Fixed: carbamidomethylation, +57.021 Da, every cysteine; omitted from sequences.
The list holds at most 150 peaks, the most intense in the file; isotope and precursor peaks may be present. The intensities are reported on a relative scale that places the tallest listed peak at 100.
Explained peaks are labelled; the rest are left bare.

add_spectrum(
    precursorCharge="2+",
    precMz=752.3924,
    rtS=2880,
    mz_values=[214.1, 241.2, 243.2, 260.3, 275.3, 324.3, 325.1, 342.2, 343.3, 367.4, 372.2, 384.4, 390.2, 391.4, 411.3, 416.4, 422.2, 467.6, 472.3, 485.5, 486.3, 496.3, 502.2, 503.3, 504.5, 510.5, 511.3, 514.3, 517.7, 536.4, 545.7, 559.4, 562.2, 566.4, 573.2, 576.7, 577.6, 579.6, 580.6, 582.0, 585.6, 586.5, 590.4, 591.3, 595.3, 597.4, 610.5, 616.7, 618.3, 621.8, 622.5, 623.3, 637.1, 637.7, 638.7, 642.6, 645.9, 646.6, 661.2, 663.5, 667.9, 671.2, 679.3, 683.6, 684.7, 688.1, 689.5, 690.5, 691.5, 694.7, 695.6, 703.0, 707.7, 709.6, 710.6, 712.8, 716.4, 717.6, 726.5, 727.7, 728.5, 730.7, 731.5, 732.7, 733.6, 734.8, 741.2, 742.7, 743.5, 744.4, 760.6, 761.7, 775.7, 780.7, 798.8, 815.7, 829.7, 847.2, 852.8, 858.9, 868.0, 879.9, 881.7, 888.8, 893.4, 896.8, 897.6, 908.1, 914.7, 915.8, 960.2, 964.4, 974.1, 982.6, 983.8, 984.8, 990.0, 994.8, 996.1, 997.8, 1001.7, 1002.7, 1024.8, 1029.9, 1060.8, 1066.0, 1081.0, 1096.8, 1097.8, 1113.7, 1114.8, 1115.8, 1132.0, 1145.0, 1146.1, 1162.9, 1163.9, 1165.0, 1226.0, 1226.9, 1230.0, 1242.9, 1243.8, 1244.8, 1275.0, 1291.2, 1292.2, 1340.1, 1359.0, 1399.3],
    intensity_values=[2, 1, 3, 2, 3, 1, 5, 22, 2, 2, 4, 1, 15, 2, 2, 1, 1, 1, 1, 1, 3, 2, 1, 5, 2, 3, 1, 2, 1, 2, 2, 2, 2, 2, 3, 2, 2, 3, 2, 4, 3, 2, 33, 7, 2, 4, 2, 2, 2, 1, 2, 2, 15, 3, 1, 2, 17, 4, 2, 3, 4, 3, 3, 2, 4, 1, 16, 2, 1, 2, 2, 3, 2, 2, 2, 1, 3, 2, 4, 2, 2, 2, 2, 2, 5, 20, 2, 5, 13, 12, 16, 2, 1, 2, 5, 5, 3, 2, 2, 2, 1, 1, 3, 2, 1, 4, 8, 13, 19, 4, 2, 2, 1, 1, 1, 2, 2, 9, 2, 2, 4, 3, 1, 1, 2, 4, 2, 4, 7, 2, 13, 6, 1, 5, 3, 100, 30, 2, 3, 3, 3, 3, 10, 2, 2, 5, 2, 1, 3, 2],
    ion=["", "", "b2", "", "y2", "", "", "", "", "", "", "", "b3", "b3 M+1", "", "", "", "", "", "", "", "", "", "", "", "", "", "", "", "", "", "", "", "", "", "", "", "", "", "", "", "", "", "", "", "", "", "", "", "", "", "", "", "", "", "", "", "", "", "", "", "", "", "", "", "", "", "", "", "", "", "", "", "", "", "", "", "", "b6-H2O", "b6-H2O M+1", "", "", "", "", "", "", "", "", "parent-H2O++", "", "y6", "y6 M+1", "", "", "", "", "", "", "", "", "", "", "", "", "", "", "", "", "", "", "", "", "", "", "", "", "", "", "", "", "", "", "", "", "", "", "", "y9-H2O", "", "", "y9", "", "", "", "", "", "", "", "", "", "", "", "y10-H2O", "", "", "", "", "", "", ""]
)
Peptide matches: {"ELM[Oxidation]ILKEQNNQK": "99%"}
Chemical formula: C63H110N18O22S; Calculated monoisotopic mass: 1502.7763 Da; Precursor error: -4.0 ppm; Explained intensity: 12%; Bonds covered: 4 of 11; From protein: Liprin-alpha-1 (PPFIA1, Q13136); Species: Homo sapiens; Stretches of unproven order: E1-L2, I4-K6, E7-N10, Q11-K12

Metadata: The material is from Homo sapiens. Experimental condition: extract: FLAG immunoprecipitate. Digestion protease: trypsin. Data acquired on LTQ Orbitrap XL. The fragment scans are low resolution (about ±0.5 m/z).